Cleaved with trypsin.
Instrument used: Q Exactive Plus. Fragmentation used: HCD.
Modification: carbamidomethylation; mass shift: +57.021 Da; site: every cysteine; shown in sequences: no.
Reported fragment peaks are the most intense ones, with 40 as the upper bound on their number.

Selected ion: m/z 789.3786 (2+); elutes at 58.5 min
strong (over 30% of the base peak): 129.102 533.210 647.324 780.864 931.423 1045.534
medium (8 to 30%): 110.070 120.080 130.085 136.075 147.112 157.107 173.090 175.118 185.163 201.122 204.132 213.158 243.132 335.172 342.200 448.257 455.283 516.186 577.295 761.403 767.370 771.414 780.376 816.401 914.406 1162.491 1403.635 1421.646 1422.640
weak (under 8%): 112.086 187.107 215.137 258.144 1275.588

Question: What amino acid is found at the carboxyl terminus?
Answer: R (arginine).

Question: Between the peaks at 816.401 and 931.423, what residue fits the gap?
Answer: Gap: 115.022 | Match: aspartate (D) | Residue mass: 115.027

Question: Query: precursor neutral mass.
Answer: 1576.743 Da, where the mass equals 2 times (m/z − 1.00728).

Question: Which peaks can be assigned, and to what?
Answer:
mz,ion
175.118,y1
647.324,y6
1045.534,y10
1421.646,y13
533.210,b4
816.401,b7
931.423,b8
1162.491,b10
1275.588,b11
1403.635,b13
157.107,y1-H2O
516.186,b4-NH3
914.406,b8-NH3
780.376,p-H2O 2+
780.864,p-NH3 2+
112.086,R-NH3 immonium
1422.640,y13 M+1

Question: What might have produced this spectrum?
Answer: RCTDLAVDCALAGR
Certainty: confident, 99%

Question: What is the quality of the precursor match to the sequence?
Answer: -1.5 ppm, based on a calculated m/z of 789.3798.

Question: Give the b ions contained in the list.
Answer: b4, b7, b8, b10, b11 and b13.